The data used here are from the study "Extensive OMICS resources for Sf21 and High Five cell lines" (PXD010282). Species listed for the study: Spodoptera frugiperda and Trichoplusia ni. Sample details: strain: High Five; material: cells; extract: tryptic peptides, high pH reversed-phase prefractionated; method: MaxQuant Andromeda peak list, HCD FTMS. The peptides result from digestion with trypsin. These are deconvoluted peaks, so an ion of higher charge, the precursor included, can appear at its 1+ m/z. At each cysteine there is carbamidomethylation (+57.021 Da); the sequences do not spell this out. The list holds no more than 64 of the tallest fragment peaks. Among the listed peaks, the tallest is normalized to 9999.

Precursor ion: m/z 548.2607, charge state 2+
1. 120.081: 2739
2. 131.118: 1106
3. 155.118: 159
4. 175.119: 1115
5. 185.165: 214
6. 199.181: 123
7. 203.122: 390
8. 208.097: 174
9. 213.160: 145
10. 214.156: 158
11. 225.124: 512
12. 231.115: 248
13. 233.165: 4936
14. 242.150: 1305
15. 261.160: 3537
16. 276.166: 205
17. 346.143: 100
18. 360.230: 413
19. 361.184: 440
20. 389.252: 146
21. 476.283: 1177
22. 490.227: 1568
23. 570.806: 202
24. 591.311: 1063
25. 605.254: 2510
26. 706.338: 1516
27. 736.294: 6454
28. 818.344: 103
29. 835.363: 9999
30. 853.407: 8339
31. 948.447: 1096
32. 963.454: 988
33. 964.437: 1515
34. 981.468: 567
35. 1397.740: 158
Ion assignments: 175.12 y1 +R; 361.18 y3 +AD; 490.23 y4 +E; 605.25 y5 +D; 736.29 y6 +M; 835.36 y7 +V; 948.45 y8 +L; 261.16 b2 +FL; 360.23 b3 +V; 818.34 y7-NH3; 233.17 a2; 185.17 int(LV-CO); 203.12 int(VM-CO); 213.16 int(LV); 231.12 int(VM); 346.14 int(VMD); 120.08 immonium F
Best hit: FLVMDEADR
Confidence in the match: 0.99
Modified residues: none; Share of listed intensity explained: 65%; Cleavages seen: 7 of 8; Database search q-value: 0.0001; Stretches of unproven order: A7-D8